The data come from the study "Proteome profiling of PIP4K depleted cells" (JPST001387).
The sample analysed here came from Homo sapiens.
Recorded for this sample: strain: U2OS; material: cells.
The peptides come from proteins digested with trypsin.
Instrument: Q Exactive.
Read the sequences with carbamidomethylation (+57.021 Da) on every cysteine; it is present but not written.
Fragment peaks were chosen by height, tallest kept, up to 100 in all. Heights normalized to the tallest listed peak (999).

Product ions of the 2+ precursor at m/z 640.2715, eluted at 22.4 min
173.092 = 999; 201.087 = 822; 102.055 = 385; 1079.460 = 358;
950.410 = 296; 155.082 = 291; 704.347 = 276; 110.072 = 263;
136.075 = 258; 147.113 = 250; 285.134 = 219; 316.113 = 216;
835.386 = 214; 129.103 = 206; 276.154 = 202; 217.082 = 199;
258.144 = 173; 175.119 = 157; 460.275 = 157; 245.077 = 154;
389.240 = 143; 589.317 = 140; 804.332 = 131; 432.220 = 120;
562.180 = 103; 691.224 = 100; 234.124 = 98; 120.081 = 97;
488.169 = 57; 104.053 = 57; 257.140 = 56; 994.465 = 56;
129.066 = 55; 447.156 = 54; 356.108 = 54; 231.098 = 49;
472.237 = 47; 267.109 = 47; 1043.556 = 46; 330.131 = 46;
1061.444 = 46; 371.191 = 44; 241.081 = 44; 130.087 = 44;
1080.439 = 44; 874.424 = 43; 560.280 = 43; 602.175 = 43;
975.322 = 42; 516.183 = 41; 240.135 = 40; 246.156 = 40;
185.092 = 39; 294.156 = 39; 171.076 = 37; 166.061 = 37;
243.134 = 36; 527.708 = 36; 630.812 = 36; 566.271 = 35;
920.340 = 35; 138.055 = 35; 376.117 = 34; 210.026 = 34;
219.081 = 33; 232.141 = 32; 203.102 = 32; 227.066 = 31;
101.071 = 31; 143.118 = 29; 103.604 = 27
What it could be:
  AEEDMDEAIEK: very high
Formula: C51H82N12O24S
Theoretical neutral mass: 1278.5286 Da
Backbone bonds with an ion: 9 of 10
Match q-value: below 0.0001
Protein match: Microtubule-associated protein 1B (MAP1B, P46821)
Position in protein: 1000-1010
Residues the ladder does not order: A1-E2
Peak assignments: {"102.06": "imm(E)", "104.05": "imm(M)", "129.10": "y1-H2O", "130.09": "y1-NH3", "147.11": "y1", "173.09": "a2", "201.09": "b2", "217.08": "int(ED-CO)", "227.07": "int(ED-H2O)", "243.13": "int(IE)", "245.08": "int(ED)", "258.14": "y2-H2O", "276.15": "y2", "316.11": "int(DEA)", "330.13": "b3", "376.12": "int(EDM)", "389.24": "y3", "447.16": "int(MDEA)", "460.28": "y4", "589.32": "y5", "691.22": "b6", "704.35": "y6", "835.39": "y7", "950.41": "y8", "1061.44": "y9-H2O", "1079.46": "y9"}